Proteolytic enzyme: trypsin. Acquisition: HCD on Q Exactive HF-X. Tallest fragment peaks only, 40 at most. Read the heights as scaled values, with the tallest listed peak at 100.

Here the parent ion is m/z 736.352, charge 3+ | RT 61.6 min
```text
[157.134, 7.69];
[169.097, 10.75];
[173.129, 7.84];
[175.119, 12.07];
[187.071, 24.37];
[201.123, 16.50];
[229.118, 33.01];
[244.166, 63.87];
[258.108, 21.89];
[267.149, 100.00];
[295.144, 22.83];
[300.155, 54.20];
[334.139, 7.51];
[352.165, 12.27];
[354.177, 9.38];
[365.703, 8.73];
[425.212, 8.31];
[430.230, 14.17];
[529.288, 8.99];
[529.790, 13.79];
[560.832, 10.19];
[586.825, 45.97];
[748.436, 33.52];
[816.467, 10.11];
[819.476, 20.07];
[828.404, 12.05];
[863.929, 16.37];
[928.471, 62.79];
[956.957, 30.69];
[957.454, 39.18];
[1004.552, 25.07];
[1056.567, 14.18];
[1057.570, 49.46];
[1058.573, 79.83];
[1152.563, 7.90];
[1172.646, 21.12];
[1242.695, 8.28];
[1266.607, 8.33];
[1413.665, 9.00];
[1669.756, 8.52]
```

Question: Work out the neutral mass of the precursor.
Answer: 2206.034 Da, where the mass equals 3 times (m/z − 1.00728).

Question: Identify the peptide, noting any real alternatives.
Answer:
  FFGEALEFNSHPSNSIGEPK (0.99)

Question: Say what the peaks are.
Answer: y_2 = 244.166; int(GEA) = 258.108; a_2 = 267.149; b_2 = 295.144; int(FGE) = 334.139; b_3 = 352.165; y_4 = 430.230; y_15^2+ = 828.404; y_16^2+ = 863.929; y_9 = 928.471; y_18^2+ = 956.957; y_18^2+ iso1 = 957.454; y_11 = 1152.563; y_12 = 1266.607; y_13 = 1413.665
Likely also present: EGLPAGQAPSLLYR/2 at m/z 736.40, with y_1 = 175.119; b_2 = 187.071; b_3 = 300.155; y_6 = 748.436; y_7 = 819.476; y_9 = 1004.552; y_11 = 1172.646